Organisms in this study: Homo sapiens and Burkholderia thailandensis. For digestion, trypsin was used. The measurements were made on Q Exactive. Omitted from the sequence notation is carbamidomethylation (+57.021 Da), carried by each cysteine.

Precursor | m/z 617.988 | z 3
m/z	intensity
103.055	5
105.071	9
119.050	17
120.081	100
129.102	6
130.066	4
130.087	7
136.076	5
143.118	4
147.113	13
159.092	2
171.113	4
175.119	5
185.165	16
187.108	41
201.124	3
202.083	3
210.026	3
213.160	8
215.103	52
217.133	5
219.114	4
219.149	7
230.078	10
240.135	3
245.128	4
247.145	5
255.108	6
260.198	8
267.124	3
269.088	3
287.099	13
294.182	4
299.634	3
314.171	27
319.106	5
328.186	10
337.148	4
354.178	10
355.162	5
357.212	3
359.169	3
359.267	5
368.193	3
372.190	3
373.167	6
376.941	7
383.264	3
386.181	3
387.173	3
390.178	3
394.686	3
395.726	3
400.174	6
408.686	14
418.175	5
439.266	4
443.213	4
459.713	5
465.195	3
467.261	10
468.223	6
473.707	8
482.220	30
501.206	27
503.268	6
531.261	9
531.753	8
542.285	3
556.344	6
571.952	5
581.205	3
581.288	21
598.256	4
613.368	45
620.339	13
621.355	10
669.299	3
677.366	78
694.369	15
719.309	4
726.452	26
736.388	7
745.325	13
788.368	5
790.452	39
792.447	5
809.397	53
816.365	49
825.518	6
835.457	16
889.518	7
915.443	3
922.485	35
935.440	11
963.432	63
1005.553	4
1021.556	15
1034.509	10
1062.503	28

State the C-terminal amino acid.
Lysine, K.

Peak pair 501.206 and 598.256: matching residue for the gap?
Observed 97.050, residue mass 97.053, matched to proline (P).

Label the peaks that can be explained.
120.081 [imm(F)] | 677.366 [y_7] | 963.432 [b_8] | 816.365 [b_7] | 613.368 [y_7-CH4SO] | 790.452 [y_8] | 482.220 [b_8++] | 1062.503 [b_9] | 501.206 [b_4] | 726.452 [y_8-CH4SO] | 185.165 [VL-CO internal] | 408.686 [b_7++] | 620.339 [y_6] | 745.325 [b_6] | 147.113 [y_1] | 935.440 [a_8] | 1034.509 [a_9] | 230.078 [ND internal] | 473.707 [b_8-NH3++] | 213.160 [VL internal] | 260.198 [y_2] | 531.753 [b_9++] | 219.149 [FV-CO internal] | 130.087 [y_1-NH3] | 889.518 [y_9] | 373.167 [b_6++] | 556.344 [y_6-CH4SO] | 825.518 [y_9-CH4SO] | 255.108 [b_2-NH3] | 129.102 [y_1-H2O] | 400.174 [b_7-NH3++] | 788.368 [b_15-NH3++] | 359.267 [y_3] | 319.106 [GGGM[Oxidation] internal] | 217.133 [PF-CO internal] | 247.145 [FV internal] | 143.118 [LG-CO internal] | 245.128 [PF internal] | 598.256 [b_5] | 219.114 [FA internal] | 171.113 [LG internal] | 299.634 [b_5++] | 395.726 [y_8++] | 386.181 [b_3] | 202.083 [ND-CO internal]

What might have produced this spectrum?
DRNDPFAFVLGGGM[Oxidation]VIK (99%)